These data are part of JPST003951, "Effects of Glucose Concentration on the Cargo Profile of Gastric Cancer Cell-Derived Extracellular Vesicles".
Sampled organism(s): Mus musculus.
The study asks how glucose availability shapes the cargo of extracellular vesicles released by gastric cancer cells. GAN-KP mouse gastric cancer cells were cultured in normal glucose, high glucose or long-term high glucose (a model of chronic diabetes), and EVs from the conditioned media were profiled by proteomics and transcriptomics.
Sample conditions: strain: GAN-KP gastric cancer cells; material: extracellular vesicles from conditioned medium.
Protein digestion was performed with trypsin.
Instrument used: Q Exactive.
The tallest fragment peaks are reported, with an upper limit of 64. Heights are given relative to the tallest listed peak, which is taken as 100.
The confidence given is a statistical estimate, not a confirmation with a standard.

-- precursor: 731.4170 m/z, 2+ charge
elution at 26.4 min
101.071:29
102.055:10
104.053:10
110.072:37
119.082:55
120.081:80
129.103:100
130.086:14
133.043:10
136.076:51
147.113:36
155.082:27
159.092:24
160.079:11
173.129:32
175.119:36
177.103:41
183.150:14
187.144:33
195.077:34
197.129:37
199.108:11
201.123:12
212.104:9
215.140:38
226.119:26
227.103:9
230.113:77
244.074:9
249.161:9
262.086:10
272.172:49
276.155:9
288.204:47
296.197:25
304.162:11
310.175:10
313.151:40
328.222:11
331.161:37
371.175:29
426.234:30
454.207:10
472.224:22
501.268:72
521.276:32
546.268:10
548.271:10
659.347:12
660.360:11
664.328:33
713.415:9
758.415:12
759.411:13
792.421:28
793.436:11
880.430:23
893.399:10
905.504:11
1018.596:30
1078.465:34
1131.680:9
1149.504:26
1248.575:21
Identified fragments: 147.11: y1, 276.16: y2, 501.27: y4, 664.33: y5, 792.42: y6, 905.50: y7, 1018.60: y8, 1131.68: y9, 230.11: b2, 331.16: b3, 129.10: y1-18, 130.09: y1-17, 212.10: b2-18, 313.15: b3-18, 426.23: b4-18, 328.22: internal-TIL, 101.07: imm Q, 102.06: imm E, 136.08: imm Y
Call: TQTILLKYPQEK
Assignment confidence: 99%
PTMs: none | Intensity explained: 38% | Bonds covered: 9 of 11 | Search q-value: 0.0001 | Protein: Myoferlin (Myof, Q69ZN7) | Residues: 800-811 | Species: Mus musculus | Measured neutral mass: 1460.819 Da | Residues the ladder does not order: T1-Q2, P9-Q10